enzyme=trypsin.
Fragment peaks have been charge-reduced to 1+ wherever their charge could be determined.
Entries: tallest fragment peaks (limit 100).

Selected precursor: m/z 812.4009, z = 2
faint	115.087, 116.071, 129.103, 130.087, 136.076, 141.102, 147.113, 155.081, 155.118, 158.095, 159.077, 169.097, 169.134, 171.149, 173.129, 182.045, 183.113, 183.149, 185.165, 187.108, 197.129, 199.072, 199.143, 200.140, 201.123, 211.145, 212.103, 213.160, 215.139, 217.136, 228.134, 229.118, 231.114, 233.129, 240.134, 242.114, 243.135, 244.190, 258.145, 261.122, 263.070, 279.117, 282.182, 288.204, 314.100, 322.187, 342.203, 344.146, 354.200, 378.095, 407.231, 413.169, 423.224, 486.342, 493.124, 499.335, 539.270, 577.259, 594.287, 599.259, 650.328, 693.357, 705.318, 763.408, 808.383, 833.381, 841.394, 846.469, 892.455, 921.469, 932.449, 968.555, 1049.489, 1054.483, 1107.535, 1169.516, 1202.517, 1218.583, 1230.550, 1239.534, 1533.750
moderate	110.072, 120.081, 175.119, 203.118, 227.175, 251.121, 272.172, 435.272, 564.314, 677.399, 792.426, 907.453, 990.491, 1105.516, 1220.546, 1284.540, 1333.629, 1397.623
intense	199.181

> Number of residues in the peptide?
It has 13 residues.

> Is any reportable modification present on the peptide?
Yes. Reportable: oxidation on M6.

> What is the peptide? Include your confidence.
  LILDDM[+15.9949]DDIEFLR, 99%

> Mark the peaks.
{"120.081": "F immonium", "158.095": "y1-NH3", "175.119": "y1", "199.181": "a2", "201.123": "int LD-CO", "215.139": "int IE-CO", "227.175": "b2", "229.118": "int LD", "243.135": "int IE", "263.070": "int DM[+15.9949]", "288.204": "y2", "342.203": "int ILD", "344.146": "int LDD", "378.095": "int DDM[+15.9949]", "435.272": "y3", "493.124": "int DDM[+15.9949]D", "564.314": "y4", "677.399": "y5", "792.426": "y6", "907.453": "y7", "990.491": "y8-CH4SO", "1054.483": "y8", "1105.516": "y9-CH4SO", "1169.516": "y9", "1220.546": "y10-CH4SO", "1284.540": "y10", "1333.629": "y11-CH4SO", "1397.623": "y11"}

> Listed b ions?
b2.

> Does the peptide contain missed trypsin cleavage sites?
Count: 0.

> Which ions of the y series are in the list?
y1, y2, y3, y4, y5, y6, y7, y8, y9, y10 and y11.